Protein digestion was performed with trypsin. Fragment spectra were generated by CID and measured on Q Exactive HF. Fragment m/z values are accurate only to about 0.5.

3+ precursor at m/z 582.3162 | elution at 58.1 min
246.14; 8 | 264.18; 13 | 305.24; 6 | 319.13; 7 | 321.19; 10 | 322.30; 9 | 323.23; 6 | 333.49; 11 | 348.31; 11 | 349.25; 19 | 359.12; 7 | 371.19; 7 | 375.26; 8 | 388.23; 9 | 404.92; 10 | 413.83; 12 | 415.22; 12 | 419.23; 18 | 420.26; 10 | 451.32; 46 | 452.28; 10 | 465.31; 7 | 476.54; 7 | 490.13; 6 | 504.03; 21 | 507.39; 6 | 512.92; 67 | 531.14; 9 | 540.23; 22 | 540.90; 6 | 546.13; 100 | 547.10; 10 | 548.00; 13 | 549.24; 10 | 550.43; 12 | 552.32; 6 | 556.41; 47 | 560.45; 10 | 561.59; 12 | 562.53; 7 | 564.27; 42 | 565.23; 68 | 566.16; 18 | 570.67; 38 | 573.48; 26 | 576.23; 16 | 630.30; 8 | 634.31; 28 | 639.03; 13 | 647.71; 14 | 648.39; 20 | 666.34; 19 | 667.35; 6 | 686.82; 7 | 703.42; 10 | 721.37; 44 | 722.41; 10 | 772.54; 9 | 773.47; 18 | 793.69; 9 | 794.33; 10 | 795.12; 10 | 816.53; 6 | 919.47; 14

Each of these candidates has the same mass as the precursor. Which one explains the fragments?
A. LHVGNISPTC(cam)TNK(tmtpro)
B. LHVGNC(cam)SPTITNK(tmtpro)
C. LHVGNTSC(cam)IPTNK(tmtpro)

Option A, LHVGNISPTC(cam)TNK(tmtpro). The b and y ion matches total 13 for A, 7 for B and 8 for C.

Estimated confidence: 99%
Annotated peaks: 413.83: y4²⁺, 451.32: y1, 452.28: y1+i, 512.92: y6²⁺, 540.23: b10²⁺, 556.41: y7²⁺, 565.23: y2, 566.16: y2+i, 634.31: b6, 647.71: b12²⁺, 666.34: y3, 667.35: y3+i, 721.37: b7, 722.41: b7+i, 816.53: y12²⁺, 919.47: b9